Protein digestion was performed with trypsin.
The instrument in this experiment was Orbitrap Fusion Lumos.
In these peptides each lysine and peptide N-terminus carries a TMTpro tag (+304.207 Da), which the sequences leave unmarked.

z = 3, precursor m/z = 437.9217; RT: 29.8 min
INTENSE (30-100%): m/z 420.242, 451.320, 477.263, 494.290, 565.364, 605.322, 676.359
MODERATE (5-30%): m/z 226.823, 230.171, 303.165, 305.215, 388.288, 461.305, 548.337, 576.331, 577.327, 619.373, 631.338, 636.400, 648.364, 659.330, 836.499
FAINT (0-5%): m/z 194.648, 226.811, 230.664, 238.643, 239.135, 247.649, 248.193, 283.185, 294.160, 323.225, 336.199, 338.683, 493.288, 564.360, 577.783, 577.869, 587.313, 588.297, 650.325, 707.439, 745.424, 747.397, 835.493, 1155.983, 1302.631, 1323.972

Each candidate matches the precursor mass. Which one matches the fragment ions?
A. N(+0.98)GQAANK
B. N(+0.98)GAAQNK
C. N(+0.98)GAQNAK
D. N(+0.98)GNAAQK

A

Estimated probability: 0.99
Assignments: y1 = 451.320, y2 = 565.364, y2^2 = 283.185, y3 = 636.400, y4 = 707.439, y5 = 835.493, b1 = 420.242, b2 = 477.263, b3 = 605.322, b4 = 676.359, b5 = 747.397, y2-NH3 = 548.337, y3-NH3 = 619.373, b3-H2O = 587.313, b3-NH3 = 588.297, b4-NH3 = 659.330, a3 = 577.327, a4 = 648.364, cleaved tag = 305.215